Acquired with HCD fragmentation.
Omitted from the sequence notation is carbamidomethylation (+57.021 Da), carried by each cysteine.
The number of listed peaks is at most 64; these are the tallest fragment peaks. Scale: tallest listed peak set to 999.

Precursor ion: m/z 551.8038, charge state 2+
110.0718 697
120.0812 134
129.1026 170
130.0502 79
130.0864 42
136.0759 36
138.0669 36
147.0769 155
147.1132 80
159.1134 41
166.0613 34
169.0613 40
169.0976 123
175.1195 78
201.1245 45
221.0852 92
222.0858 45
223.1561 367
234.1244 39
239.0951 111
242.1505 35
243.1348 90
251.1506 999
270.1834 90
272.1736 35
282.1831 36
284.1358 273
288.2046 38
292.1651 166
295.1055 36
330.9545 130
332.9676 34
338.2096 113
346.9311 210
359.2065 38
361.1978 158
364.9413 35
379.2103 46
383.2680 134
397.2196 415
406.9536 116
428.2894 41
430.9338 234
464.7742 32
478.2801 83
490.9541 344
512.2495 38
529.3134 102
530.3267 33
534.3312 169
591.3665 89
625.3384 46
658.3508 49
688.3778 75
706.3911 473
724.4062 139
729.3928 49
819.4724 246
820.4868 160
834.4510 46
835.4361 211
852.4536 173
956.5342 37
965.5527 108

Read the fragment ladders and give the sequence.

The 2+ precursor at m/z 551.8038 corresponds to a neutral mass of 1101.593 Da.

y ions in order from the C-terminus, measured from water plus a proton (19.018):
y1 147.0769: +128.0591 = Q
y2 284.1358: +137.0589 = H
y3 397.2196: +113.0838 = L/I
y4 512.2495: +115.0299 = D
y5 625.3384: +113.0889 = L/I
y6 724.4062: +99.0678 = V
y7 852.4536: +128.0474 = Q
y8 965.5527: +113.0991 = L/I
Final y -> MH+: 137.05 = H

From the N-terminus, the b series, with one proton (1.007) as its origin:
b2 251.1506: +250.1433 = maybe H + L/I; order not shown
b3 379.2103: +128.0597 = Q
b4 478.2801: +99.0698 = V
b5 591.3665: +113.0864 = L/I
b6 706.3911: +115.0246 = D
b7 819.4724: +113.0813 = L/I
b8 956.5342: +137.0618 = H
From the last b ion to the whole peptide (MH+ - H2O): 128.06 = Q

Assigned peptide HLQVLDLHQ, theoretical mass 1101.593 Da. The ladders do not distinguish L from I.

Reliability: confident
Peak annotations: 110.0718 immonium H; 130.0502 y1-NH3; 147.0769 y1; 223.1561 a2; 242.1505 LQ internal; 251.1506 b2; 284.1358 y2; 361.1978 b3-H2O; 379.2103 b3; 397.2196 y3; 478.2801 b4; 512.2495 y4; 591.3665 b5; 625.3384 y5; 688.3778 b6-H2O; 706.3911 b6; 724.4062 y6; 819.4724 b7; 834.4510 y7-H2O; 835.4361 y7-NH3; 852.4536 y7; 956.5342 b8; 965.5527 y8